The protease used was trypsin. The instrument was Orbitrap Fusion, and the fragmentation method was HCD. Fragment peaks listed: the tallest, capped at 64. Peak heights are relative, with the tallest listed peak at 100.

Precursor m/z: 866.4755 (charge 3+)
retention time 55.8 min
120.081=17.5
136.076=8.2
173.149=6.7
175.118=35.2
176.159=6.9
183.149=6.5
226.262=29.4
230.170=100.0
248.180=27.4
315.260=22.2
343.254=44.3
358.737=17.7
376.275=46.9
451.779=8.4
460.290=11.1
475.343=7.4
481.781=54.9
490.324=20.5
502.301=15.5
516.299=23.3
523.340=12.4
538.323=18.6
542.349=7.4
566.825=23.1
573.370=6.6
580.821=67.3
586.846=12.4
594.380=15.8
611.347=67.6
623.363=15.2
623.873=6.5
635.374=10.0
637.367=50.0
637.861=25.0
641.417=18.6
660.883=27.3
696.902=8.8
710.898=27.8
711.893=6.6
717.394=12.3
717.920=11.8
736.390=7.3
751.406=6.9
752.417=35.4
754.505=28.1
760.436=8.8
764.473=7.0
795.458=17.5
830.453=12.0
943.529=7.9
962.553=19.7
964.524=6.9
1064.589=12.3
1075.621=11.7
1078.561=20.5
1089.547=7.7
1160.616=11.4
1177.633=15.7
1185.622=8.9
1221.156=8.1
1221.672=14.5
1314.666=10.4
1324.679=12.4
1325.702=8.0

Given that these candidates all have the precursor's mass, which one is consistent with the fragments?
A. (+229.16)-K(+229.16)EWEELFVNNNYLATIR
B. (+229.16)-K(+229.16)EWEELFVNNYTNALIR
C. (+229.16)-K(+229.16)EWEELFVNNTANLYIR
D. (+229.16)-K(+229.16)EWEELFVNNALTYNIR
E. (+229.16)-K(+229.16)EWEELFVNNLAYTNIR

Answer: A

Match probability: 99%
Matched peaks:
175.118 → y1
460.290 → y4
573.370 → y5
964.524 → y8
1078.561 → y9
1177.633 → y10
1324.679 → y11
358.737 → b2^2
451.779 → b3^2
516.299 → b4^2
1160.616 → b5
580.821 → b5^2
637.367 → b6^2
710.898 → b7^2
760.436 → b8^2
120.081 → Imm-F
136.076 → Imm-Y
230.170 → cleaved tag